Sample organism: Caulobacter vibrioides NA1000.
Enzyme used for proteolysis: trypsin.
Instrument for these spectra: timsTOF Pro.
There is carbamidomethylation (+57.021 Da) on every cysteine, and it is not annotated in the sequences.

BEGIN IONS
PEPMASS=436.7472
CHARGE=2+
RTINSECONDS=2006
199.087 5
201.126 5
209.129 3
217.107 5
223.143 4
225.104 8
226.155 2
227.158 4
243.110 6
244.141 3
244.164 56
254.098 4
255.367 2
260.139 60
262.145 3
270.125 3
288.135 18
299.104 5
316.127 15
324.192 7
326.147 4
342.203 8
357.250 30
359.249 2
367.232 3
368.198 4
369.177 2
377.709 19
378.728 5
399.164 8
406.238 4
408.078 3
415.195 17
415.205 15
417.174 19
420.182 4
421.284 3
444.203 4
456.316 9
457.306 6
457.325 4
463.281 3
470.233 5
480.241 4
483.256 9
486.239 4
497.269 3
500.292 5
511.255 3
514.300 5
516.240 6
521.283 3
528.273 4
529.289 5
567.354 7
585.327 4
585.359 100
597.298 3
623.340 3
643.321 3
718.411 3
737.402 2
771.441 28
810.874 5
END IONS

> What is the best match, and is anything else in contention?
TWEVLPK
Reliability: 99%

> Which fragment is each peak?
226.155 is y2-H2O, 244.164 is y2, 260.139 is a2, 270.125 is b2-H2O, 288.135 is b2, 316.127 is WE internal, 324.192 is EVL-H2O internal, 342.203 is EVL internal, 357.250 is y3, 377.709 is y6-NH3++, 399.164 is b3-H2O, 415.195 is WEV internal, 417.174 is b3, 456.316 is y4, 516.240 is b4, 567.354 is y5-H2O, 585.359 is y5, 771.441 is y6

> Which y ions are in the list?
y2, y3, y4, y5 and y6.

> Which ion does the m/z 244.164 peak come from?
The peak at m/z 244.164 is assigned to y2, which represents the last 2 residues (PK), charge 1+.